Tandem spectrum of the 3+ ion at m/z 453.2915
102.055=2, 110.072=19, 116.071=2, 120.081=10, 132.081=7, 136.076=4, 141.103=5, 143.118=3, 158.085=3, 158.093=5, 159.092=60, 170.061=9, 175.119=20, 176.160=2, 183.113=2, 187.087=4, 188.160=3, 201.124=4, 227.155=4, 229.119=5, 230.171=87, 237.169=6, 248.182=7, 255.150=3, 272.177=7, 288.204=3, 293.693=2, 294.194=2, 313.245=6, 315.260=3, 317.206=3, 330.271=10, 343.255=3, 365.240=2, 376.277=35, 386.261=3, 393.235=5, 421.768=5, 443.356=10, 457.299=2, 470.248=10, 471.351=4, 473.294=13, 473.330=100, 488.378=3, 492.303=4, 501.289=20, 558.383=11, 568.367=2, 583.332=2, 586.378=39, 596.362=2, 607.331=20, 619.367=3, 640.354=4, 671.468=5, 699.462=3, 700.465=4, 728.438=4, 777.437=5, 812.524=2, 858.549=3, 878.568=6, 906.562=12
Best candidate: LDK(+229.16)IWPK(+229.16)
Probability: 0.45
Also possible: IDK(+229.16)IWPK(+229.16) 0.45
Fragment annotation for the first candidate:
159.092  Imm-W
201.124  a(2)
229.119  b(2)
230.171  whole tag
237.169  y(2)(2+)
293.693  b(3)(2+)
376.277  y(1)
443.356  int. K(+229.16)I-CO
471.351  int. K(+229.16)I
473.294  int. DK(+229.16)
473.330  y(2)
558.383  a(3)
568.367  b(3)-H2O
586.378  b(3)
671.468  a(4)
699.462  b(4)

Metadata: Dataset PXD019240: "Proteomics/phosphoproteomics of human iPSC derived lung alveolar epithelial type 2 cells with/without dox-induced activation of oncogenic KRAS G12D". The sample was taken from Homo sapiens. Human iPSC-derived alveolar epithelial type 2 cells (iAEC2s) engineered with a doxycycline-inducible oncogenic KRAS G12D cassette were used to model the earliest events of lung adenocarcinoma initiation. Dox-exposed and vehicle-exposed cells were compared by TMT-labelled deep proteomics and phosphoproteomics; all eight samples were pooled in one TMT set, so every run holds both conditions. The sample: strain: iPSC line with NKX2-1 GFP and SFTPC tdTomato reporters; material: iPSC-derived alveolar epithelial type 2 cells; genotype: doxycycline-inducible KRAS G12D in AAVS1; extract: whole proteome; tmt mix: doxycycline vs vehicle. The sample was digested using trypsin. Spectra were acquired on Q Exactive HF-X. The software merged each recognised isotope cluster into one peak at charge 1.